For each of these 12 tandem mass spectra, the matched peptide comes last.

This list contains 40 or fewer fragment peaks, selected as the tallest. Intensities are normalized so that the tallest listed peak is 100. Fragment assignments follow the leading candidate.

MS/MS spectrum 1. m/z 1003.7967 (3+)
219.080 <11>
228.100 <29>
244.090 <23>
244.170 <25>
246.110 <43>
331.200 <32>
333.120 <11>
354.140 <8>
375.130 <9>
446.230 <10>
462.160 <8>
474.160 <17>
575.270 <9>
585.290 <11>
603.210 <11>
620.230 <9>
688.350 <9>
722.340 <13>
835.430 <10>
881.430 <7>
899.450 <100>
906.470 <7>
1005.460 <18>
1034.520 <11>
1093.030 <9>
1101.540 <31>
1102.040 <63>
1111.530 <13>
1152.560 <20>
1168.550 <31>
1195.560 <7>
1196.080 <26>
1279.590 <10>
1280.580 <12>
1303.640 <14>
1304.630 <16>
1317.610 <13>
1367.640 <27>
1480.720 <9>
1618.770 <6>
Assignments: int SM 219.080; b3-H2O 228.100; y2 244.170; b3 246.110; y3 331.200; int TDH 354.140; y4 446.230; b5-NH3 474.160; y5 575.270; int PTGITD 585.290; b6-NH3 603.210; b6 620.230; y6 688.350; y8-H2O 881.430; y8 899.450; y21-NH3++ 1093.030; y21++ 1101.540; y21++ 13C 1102.040; y10 1111.530; y11 1168.550; y23++ 1195.560; y12-NH3 1279.590; y13 1367.640; y14 1480.720
Shortlist: {"SASMNESTPTGITDHIAQGPDPNLEDSPK": "90%"}
Chemical formula: C124H197N35O50S; Error: +0.4 ppm; Cleavages seen: 13 of 28; Organism: Rattus norvegicus; Observed mass: 3008.368 Da

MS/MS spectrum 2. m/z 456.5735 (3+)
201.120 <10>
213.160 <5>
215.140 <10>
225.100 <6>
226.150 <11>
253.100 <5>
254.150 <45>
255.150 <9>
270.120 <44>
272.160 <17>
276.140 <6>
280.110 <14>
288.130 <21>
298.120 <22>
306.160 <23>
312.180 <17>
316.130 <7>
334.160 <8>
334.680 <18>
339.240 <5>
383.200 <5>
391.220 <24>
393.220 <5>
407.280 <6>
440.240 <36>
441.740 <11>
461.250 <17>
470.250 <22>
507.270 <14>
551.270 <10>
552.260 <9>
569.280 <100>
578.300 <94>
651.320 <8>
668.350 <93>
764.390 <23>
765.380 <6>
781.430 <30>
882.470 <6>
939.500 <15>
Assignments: int LV 213.160; int TL 215.140; int IGT-H2O 254.150; int IGT 272.160; y4-H2O++ 276.140; a2 288.130; b2-H2O 298.120; y2 312.180; b2 316.130; y5++ 334.680; y6++ 391.220; y3 440.240; y7++ 441.740; y8-H2O++ 461.250; y8++ 470.250; y4-H2O 551.270; y4-NH3 552.260; y4 569.280; y5-NH3 651.320; y5 668.350; y6-NH3 764.390; y6 781.430; y7 882.470; y8 939.500
Shortlist: {"EWIGTLVEQHR": "99%"}
Chemical formula: C61H94N18O18; Error: -0.5 ppm; Cleavages seen: 8 of 10; Observed mass: 1366.699 Da

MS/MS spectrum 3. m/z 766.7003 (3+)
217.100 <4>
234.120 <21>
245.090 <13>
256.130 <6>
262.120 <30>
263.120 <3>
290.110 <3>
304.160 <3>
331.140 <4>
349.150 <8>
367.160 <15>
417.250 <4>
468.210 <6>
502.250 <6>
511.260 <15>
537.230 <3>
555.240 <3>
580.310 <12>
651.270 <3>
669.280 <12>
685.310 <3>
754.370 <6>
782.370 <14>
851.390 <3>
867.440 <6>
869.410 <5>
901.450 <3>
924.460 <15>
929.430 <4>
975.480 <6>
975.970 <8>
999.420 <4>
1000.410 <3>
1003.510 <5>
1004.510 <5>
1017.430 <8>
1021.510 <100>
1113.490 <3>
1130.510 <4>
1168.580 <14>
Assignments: a2 234.120; b2-NH3 245.090; int PGT 256.130; b2 262.120; y2 304.160; b3-H2O 331.140; b3 349.150; int PPGD 367.160; y3 417.250; int PPGDT 468.210; y8-H2O++ 502.250; y8++ 511.260; int PPGDTS 555.240; y4 580.310; y6 867.440; y15-H2O++ 869.410; y7 924.460; y17++ 975.480; b10-H2O 999.420; b10-NH3 1000.410; y8-H2O 1003.510; y8-H2O 13C 1004.510; b10 1017.430; y8 1021.510; b11-NH3 1113.490; b11 1130.510; y9 1168.580
Shortlist: {"NFSPPGDTSNLFPGTWYLER": "99%"}
Chemical formula: C106H148N26O32; Error: +1.6 ppm; Cleavages seen: 10 of 19; Organism: Rattus norvegicus; Observed mass: 2297.079 Da

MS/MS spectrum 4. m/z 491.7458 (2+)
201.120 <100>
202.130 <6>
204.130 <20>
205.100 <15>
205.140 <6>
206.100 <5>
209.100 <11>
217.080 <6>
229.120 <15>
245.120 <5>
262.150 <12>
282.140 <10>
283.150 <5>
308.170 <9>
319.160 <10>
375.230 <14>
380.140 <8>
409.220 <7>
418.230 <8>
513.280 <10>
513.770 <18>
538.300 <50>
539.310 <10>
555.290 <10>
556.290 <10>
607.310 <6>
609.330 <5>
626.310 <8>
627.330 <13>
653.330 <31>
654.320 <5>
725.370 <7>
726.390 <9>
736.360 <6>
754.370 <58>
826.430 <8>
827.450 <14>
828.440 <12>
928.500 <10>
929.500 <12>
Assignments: a2 201.120; int TD 217.080; b2 229.120; y2-NH3 245.120; y2 262.150; y3 375.230; y4 538.300; y5 653.330; y6-H2O 736.360; y6 754.370
Shortlist: {"DLTDYLSR": "99%"}
Chemical formula: C42H67N11O16; Error: +0.3 ppm; Cleavages seen: 5 of 7; Organism: Rattus norvegicus; Observed mass: 981.477 Da

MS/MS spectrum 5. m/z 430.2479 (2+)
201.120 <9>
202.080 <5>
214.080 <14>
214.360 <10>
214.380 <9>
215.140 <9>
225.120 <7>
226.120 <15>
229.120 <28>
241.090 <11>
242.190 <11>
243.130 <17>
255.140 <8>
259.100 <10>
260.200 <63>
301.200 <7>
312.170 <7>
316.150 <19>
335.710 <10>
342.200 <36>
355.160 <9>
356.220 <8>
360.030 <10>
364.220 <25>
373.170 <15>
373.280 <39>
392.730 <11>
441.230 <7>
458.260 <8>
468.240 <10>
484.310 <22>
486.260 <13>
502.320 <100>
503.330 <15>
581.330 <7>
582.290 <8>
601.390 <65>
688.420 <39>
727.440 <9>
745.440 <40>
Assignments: int GGS 202.080; b4-H2O 241.090; b4 259.100; y2 260.200; y5++ 301.200; int SVE 316.150; y6-H2O++ 335.710; int VEL 342.200; y7-H2O++ 364.220; int GSVE 373.170; y3 373.280; y8-H2O++ 392.730; y4-H2O 484.310; y4 502.320; b7-H2O 582.290; y5 601.390; y6 688.420; y7-H2O 727.440; y7 745.440
Shortlist: {"GGGSVELLK": "99%"}
Chemical formula: C37H66N10O13; Error: +0.2 ppm; Cleavages seen: 6 of 8; Organism: Rattus norvegicus; Observed mass: 858.481 Da

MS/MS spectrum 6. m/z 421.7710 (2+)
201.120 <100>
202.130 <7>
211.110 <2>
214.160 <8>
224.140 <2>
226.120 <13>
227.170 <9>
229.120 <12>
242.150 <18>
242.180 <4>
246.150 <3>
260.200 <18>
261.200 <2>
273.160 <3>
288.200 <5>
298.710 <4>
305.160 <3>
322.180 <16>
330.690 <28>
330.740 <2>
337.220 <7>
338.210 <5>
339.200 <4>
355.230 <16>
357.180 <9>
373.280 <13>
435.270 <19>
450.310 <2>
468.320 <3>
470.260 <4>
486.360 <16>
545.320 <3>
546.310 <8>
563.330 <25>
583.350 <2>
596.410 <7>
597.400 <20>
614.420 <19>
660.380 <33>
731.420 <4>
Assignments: a2 201.120; b2-H2O 211.110; b2 229.120; int LQ 242.150; y2 260.200; b3 357.180; y3 373.280; int LQIL 468.320; b4 470.260; y4 486.360; b5 583.350; y5-NH3 597.400; y5 614.420
Shortlist: {"DLQILIK": "90%"}
Chemical formula: C39H71N9O11; Error: +0.2 ppm; Cleavages seen: 4 of 6; Observed mass: 841.527 Da

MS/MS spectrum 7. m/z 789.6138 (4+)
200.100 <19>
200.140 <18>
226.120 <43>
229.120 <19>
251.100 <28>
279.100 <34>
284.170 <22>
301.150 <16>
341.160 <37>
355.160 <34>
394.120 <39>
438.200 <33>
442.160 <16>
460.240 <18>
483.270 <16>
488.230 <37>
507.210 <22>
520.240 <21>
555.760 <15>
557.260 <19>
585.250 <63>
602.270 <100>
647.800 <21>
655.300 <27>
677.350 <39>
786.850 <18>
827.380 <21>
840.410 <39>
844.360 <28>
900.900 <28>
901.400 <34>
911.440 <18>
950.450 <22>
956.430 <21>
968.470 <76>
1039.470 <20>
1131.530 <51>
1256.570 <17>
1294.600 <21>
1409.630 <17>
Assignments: int PQ 226.120; int LD 229.120; int DY 279.100; y2 284.170; int TAQ 301.150; b3 341.160; int PQE 355.160; int YDY 442.160; y4 483.270; b4 488.230; int LDYD 507.210; b5-NH3 585.250; b5 602.270; y11++ 647.800; int PQETAQ 655.300; y6 677.350; y13++ 786.850; b7 827.380; y7 840.410; y14++ 844.360; y15++ 900.900; y15++ 13C 901.400; y8 911.440; y16++ 950.450; b8 956.430; y9 968.470; b9-H2O 1039.470; y10 1131.530; b11 1256.570; y11 1294.600; y12 1409.630
Shortlist: {"PGWFNPQETAQVLDYDYYGAYGHQAHK": "99%"}
Chemical formula: C146H195N37O43; Error: +1.6 ppm; Cleavages seen: 18 of 26; Organism: Rattus norvegicus; Observed mass: 3154.426 Da

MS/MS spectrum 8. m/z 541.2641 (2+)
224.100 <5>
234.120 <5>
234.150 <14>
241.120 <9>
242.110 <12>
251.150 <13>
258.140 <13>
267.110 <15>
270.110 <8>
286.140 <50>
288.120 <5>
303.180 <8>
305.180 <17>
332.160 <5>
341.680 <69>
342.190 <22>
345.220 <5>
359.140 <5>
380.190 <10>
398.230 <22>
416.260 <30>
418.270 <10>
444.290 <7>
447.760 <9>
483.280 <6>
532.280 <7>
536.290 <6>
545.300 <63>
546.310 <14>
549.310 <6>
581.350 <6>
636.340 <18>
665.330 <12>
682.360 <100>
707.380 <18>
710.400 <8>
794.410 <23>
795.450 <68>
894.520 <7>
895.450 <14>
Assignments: b3-H2O 270.110; b3 288.120; y3 305.180; y4 418.270; y5-NH3 532.280; y5 549.310; y6 636.340; y7 707.380; y8 794.410; y9 895.450
Shortlist: {"DATSASMLASK": "99%"}
Chemical formula: C43H76N12O18S; Error: +1.4 ppm; Cleavages seen: 7 of 10; Organism: Rattus norvegicus; Observed mass: 1080.514 Da

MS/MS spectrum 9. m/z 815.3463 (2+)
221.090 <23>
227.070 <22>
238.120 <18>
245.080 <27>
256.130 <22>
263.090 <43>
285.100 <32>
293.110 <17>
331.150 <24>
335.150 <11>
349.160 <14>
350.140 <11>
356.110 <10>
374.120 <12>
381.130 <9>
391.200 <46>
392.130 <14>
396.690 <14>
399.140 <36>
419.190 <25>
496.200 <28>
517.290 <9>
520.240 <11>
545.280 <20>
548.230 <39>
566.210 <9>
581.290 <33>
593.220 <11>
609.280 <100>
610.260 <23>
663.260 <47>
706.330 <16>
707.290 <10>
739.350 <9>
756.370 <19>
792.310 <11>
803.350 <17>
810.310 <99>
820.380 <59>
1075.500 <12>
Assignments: int PTG-H2O 238.120; y2-H2O 245.080; int PTG 256.130; y2 263.090; b3-H2O 331.150; b3 349.160; y3-H2O 374.120; y3 392.130; int PTGY 419.190; b4 496.200; b5-NH3 593.220; int PTGYED 663.260; int PHM[Oxidation]NPL 706.330; b6 707.290; y7-H2O 792.310; b7-NH3 803.350; y7 810.310; b7 820.380; b10 1075.500
Shortlist: {"NPHM[Oxidation]NPLPTGYEDE": "98%"}
Chemical formula: C69H100N18O26S; Error: +0.2 ppm; Cleavages seen: 7 of 13; Organism: Rattus norvegicus; Observed mass: 1628.678 Da

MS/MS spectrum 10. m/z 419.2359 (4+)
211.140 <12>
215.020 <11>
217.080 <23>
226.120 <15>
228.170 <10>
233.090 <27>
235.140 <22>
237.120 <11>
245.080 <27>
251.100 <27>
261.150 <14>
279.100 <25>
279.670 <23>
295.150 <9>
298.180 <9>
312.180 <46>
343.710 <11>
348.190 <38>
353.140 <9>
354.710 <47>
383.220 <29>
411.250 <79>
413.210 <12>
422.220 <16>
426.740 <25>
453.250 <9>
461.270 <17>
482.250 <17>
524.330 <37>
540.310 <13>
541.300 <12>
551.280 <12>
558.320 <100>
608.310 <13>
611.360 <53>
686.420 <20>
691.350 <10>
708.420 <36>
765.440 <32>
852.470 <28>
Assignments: y5++ 279.670; y6++ 343.710; y3 348.190; y4 461.270; y5-H2O 540.310; y5-NH3 541.300; b5-NH3 551.280; y5 558.320; b6-NH3 608.310; y6 686.420
Shortlist: {"QVKPDGTYVKPLSNK": "90%"}
Chemical formula: C75H124N20O23; Error: -0.2 ppm; Cleavages seen: 4 of 14; Organism: Rattus norvegicus; Observed mass: 1672.914 Da

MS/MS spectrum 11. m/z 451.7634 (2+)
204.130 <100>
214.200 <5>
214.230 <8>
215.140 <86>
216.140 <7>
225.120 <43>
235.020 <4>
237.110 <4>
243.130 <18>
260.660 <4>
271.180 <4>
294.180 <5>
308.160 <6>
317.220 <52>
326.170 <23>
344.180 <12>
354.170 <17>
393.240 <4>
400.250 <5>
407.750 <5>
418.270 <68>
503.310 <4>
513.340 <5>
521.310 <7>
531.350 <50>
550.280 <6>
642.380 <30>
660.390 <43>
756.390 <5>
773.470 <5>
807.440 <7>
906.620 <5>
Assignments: a2 215.140; b2-H2O 225.120; b2 243.130; y3 317.220; a3 344.180; b3-H2O 354.170; y4-H2O 400.250; y4 418.270; y5-H2O 513.340; y5 531.350; y6-H2O 642.380; y6 660.390; y7 773.470
Shortlist: {"ELELTLGK": "99%"}
Chemical formula: C40H71N9O14; Error: +0.2 ppm; Cleavages seen: 5 of 7; Observed mass: 901.512 Da

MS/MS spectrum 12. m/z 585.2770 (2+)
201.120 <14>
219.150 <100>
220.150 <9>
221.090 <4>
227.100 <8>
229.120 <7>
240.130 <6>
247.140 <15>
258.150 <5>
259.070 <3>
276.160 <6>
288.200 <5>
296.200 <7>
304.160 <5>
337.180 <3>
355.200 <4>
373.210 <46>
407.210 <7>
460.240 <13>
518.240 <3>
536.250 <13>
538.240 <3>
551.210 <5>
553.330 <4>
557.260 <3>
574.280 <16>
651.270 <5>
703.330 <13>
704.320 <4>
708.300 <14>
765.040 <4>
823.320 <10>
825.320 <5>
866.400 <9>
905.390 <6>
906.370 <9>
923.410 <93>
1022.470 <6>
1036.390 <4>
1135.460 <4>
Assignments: a2 219.150; int GY 221.090; b2 247.140; y2-H2O 258.150; y2 276.160; b3 304.160; y3-H2O 355.200; y3 373.210; y4 460.240; y5-NH3 557.260; y5 574.280; y6 703.330; y7 866.400; y8-H2O 905.390; y8-NH3 906.370; y8 923.410; y9 1022.470
Shortlist: {"FVGYENSPEK": "99%"}
Chemical formula: C53H76N12O18; Error: -0.5 ppm; Cleavages seen: 8 of 9; Organism: Rattus norvegicus; Observed mass: 1168.539 Da

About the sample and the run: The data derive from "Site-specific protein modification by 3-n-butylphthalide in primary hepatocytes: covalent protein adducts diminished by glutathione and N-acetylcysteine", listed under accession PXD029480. The biological source of the sample is Rattus norvegicus. Protein digestion was performed with trypsin. The spectra were recorded on Q Exactive HF-X.